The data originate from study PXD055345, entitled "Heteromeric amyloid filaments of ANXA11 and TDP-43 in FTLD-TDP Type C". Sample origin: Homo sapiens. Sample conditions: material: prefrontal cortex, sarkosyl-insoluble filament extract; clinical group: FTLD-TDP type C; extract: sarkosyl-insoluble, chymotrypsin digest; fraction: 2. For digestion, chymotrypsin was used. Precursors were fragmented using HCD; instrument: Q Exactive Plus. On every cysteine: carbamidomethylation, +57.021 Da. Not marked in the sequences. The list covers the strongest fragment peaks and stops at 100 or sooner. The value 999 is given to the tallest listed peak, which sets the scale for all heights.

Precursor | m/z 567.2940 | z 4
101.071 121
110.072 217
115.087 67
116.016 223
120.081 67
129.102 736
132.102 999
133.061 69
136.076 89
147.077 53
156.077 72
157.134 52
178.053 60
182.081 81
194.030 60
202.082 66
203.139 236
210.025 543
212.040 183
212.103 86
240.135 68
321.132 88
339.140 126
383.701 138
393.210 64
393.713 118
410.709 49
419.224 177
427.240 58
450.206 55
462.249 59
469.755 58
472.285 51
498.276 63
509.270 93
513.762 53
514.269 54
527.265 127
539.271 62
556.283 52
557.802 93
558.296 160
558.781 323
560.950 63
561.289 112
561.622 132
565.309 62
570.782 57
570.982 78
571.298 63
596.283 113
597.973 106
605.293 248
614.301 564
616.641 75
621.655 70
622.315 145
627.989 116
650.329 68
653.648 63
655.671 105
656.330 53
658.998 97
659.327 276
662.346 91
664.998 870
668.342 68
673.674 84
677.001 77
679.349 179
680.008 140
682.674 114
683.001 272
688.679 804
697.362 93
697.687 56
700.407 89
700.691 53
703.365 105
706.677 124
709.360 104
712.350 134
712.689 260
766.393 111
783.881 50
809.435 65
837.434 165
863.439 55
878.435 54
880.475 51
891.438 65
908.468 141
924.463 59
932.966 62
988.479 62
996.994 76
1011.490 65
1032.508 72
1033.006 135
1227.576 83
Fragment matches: y1 132.102 | b18^3 664.998 | b19^3 688.679 | b11^2 614.301 | b20^3 iso1 712.689 | b11-18^2 605.293 | y2 203.139 | imm H 110.072 | b17^3 622.315 | b19^2 iso1 1033.006 | b20^3 712.350 | b9^2 527.265 | b3 339.140 | imm Q 101.071 | b5 596.283 | b6 709.360 | y7 700.407 | b3-18 321.132 | PN internal 212.103 | b11 1227.576 | b18^2 996.994 | b19^2 1032.508 | b2 202.082 | b17^2 932.966 | b18-17^2 988.479 | b17-17^2 924.463 | QARA internal 427.240 | b8^2 469.755 | b10^2 570.782 | b4-17 450.206 | b14^2 783.881
Possible peptides: {"SNHKELKTDSSPNQARAQAAL": 0.99}
Formula: C93H156N32O34
Calculated mass: 2265.1462 Da
Mass error: +0.3 ppm
Share of listed intensity explained: 44%
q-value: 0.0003
From protein: Polypyrimidine tract-binding protein 1 (PTBP1, P26599)
Protein positions: 131-151
Protein's organism: Homo sapiens
Observed mass: 2265.147 Da